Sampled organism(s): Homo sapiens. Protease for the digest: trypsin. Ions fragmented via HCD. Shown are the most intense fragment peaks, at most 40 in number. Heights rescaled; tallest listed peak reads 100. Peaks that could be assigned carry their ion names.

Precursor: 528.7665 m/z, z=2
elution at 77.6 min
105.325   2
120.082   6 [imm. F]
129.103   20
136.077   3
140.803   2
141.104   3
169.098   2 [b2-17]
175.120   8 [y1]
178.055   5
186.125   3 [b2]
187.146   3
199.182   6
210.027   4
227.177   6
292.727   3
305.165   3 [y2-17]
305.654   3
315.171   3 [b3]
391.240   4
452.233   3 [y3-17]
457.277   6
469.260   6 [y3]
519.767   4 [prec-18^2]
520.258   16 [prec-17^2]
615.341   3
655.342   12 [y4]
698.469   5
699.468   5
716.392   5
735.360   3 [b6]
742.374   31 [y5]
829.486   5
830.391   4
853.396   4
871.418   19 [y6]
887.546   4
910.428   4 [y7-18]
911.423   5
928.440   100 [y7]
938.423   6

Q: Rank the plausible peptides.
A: KGESWFFR
How sure: almost certain, 99%

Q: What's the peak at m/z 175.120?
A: m/z 175.120 represents y1, namely the last residue (R), charge 1+.

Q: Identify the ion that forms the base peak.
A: m/z 928.440 is due to y7, that is, the last 7 residues (GESWFFR), charge 1+.